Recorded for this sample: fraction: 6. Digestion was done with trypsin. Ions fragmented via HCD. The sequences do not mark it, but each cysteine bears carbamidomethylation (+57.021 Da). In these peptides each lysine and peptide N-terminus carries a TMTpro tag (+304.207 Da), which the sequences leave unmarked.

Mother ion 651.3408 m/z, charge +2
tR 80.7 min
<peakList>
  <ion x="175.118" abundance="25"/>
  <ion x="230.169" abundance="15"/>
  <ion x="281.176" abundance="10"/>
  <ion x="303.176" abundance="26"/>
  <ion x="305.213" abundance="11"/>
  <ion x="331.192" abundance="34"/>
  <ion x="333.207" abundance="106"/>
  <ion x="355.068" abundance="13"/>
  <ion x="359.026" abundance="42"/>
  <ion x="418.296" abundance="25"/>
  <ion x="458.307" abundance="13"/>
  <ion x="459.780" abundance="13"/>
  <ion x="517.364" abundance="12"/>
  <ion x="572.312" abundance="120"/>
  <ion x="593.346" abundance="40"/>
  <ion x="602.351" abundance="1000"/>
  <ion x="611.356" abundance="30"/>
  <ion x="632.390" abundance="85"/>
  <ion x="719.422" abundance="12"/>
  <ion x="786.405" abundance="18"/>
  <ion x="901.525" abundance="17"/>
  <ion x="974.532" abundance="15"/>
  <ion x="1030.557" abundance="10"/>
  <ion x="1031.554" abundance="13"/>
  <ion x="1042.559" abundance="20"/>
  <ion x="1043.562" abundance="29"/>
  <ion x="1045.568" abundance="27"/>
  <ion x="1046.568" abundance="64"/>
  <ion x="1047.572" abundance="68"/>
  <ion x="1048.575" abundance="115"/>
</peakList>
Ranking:
1) LVDSLS[+79.9663]QR (probable)
Molecular formula: C46[13C]7H94N13[15N]2O20P; Precursor error: -3.2 ppm; Intensity explained: 67%; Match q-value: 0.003; Precursor neutral mass: 1300.667 Da; Order not shown by the fragments: L5-S6
Peak identities: 175.118 is y1, 303.176 is y2, 305.213 is tag ion, 418.296 is b1, 517.364 is b2, 572.312 is y5-H3PO4, 602.351 is parent-H3PO4++, 632.390 is b3, 719.422 is b4, 786.405 is y7-H3PO4, 901.525 is b6-H3PO4